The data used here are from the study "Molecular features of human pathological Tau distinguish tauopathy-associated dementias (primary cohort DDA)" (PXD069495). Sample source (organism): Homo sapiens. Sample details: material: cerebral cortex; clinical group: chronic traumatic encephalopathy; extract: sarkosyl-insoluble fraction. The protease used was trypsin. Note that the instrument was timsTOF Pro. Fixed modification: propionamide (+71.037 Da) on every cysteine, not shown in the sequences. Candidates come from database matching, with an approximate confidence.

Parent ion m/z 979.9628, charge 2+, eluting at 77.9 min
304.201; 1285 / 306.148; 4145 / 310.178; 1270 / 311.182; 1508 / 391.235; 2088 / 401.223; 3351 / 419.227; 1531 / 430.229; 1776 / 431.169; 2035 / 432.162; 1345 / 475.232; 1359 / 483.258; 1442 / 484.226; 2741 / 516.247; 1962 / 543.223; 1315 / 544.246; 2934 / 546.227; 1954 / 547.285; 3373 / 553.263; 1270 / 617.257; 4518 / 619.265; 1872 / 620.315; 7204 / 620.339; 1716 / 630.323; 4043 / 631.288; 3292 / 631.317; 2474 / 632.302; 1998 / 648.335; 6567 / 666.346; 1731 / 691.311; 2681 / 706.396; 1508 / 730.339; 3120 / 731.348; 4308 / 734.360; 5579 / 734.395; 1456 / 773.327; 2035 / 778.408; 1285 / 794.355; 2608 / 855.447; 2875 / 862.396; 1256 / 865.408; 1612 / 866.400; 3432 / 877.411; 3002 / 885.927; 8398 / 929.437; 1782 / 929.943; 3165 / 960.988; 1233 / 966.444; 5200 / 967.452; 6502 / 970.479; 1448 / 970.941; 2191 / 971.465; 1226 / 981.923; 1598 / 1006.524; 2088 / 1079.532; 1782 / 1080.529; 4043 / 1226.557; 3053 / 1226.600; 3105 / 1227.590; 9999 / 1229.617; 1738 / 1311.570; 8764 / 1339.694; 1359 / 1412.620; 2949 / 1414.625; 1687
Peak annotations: [(310.178, "y2 +YK"), (484.226, "y3 +C"), (631.288, "y4 +F"), (794.355, "y5 +Y"), (1311.570, "y9"), (1412.620, "y10 +T"), (306.148, "b3 +AFS"), (419.227, "b4 +I"), (547.285, "b5 +Q"), (648.335, "b6 +T"), (862.396, "y13-NH3^2"), (401.223, "b4-H2O"), (630.323, "b6-H2O"), (631.317, "b6-NH3"), (391.235, "a4"), (620.339, "a6"), (970.941, "p-H2O^2"), (430.229, "SIQT internal")]
Possible sequences:
1) AFSIQTPEQYYFCYK - 99%
Mass error: +9.7 ppm | Explained intensity: 30% | Bond coverage: 8 of 14 | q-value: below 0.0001 | Source protein: Tyrosine-protein phosphatase non-receptor type 9 (PTPN9, P43378) | Protein positions: 555-569 | Organism: Homo sapiens | Order not shown by the fragments: A1-S3, P7-Y10, Y14-K15
Likely interfering peptide: VSPDM(ox)AIFITMNPGYAGR [z=2] - b5 546.227, b6 617.257, y6 620.315, b7 730.339, y7 734.360, b8 877.411, y9 966.444, y10 1079.532, y11 1226.600